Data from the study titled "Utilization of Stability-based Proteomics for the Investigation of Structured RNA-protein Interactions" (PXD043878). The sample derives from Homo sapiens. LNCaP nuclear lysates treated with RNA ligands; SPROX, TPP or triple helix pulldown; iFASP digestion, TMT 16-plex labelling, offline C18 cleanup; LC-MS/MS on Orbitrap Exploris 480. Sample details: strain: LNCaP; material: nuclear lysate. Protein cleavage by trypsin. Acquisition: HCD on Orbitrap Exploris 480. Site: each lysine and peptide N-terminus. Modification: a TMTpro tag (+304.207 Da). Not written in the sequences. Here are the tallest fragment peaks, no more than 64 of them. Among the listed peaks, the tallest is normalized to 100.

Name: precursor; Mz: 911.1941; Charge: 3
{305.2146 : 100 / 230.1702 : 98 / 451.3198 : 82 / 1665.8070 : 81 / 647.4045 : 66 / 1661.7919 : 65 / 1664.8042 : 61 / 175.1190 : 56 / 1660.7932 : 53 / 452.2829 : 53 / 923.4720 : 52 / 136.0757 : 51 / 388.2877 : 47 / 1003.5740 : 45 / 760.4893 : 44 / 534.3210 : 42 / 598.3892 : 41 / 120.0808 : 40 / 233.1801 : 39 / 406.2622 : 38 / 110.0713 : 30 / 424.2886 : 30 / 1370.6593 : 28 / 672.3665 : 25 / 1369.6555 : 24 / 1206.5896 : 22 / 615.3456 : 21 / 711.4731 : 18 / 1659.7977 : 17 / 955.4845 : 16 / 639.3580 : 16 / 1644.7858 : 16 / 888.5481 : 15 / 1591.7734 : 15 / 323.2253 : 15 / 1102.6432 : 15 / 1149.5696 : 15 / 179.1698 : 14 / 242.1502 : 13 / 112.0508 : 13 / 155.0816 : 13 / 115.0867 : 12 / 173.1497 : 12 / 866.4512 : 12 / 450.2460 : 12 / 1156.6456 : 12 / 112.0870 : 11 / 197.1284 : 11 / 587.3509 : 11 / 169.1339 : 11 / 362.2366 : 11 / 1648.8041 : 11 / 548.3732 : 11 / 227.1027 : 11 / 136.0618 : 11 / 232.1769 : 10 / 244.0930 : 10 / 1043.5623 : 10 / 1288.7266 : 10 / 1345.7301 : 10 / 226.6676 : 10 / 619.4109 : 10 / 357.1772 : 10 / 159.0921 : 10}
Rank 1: TQLLQDVQDENKLFK
Confidence: 0.99
Alternative assignments: n/a
Formula: C104[13C]21H206N24[15N]6O36
Calculated monoisotopic mass: 2730.5738 Da
Share of listed intensity explained: 32%
Source protein: Kinectin (KTN1, Q86UP2)
Species: Homo sapiens
Precursor neutral mass: 2730.560 Da
Residues whose order the peaks leave open: Q8-D9, E10-K12
Ions assigned:
* 451.3198 = y1
* 598.3892 = y2
* 711.4731 = y3
* 406.2622 = b1
* 534.3210 = b2
* 647.4045 = b3
* 760.4893 = b4
* 888.5481 = b5
* 1003.5740 = b6
* 1102.6432 = b7
* 1345.7301 = b9
* 619.4109 = a3
* 357.1772 = LQD internal
* 120.0808 = immonium F
* 305.2146 = cleaved tag